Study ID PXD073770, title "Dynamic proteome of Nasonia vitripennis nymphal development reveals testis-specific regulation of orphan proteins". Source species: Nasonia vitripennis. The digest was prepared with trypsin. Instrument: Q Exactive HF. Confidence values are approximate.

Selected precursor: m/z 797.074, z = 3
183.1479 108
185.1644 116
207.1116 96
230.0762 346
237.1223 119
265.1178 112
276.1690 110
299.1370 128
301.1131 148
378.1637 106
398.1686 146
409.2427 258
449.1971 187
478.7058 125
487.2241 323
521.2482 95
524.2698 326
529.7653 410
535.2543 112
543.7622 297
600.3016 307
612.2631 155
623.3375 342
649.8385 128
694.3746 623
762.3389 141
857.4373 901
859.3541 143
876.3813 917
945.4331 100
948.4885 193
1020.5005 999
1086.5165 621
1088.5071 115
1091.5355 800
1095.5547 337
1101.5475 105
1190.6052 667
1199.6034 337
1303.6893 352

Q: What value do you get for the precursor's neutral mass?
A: Multiplying (m/z − 1.00728) by 3 gives a neutral mass of 2388.200 Da.

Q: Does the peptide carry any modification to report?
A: No, there is none to report.

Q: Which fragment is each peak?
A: b2 (230.0762) | internal FK (276.1690) | b3 (301.1131) | internal VDY (378.1637) | internal AYY (398.1686) | y3 (409.2427) | b9-NH3++ (478.7058) | b9++ (487.2241) | y4 (524.2698) | b10-NH3++ (535.2543) | b10++ (543.7622) | b11++ (600.3016) | y5 (623.3375) | b12++ (649.8385) | y6 (694.3746) | b7 (762.3389) | y7 (857.4373) | b8-NH3 (859.3541) | b8 (876.3813) | y8 (1020.5005) | b10 (1086.5165) | y9 (1091.5355) | y10 (1190.6052) | b11 (1199.6034) | y11 (1303.6893)

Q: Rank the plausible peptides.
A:
  DNAGEFKNPLIVAYYAVDYVK (prob. 0.99)

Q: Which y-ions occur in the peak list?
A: y3, y4, y5, y6, y7, y8, y9, y10 and y11.